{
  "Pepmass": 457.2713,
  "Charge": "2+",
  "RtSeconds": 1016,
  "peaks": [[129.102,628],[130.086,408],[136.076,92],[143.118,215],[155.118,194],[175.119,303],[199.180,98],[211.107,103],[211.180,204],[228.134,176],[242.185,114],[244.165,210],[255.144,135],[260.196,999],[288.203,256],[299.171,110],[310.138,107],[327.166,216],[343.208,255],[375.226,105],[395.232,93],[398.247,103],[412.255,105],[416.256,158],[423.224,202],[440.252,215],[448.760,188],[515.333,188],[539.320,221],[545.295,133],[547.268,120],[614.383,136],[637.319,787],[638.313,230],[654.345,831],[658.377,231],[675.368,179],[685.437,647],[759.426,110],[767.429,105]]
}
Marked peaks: y2 +IK 260.20; y3 +D 375.23; y7 759.43; b1 +(+26)-K 155.12; b3 +GD 327.17; b4 +I 440.25; b5 +V 539.32; b6 +D 654.35; b7 +I 767.43; y1-H2O 129.10; y1-NH3 130.09; y2-H2O 242.19; b3-NH3 310.14; b4-NH3 423.22; b6-NH3 637.32; a3 299.17; a4 412.26; precursor-NH3++ 448.76
Call: (+26)-KGDIVDIK (prob. 0.90)
Modifications: an acetaldehyde adduct on the N-terminus | Intensity explained: 57% | Bond coverage: 6 of 7 | Protein match: Large ribosomal subunit protein eL21 (Rpl21, O09167) | Protein positions: 36-43

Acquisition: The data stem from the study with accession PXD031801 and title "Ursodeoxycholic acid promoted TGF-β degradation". The material is from Mus musculus. The peptides result from digestion with trypsin. The spectra come from Orbitrap Fusion Lumos, and fragmentation was by HCD.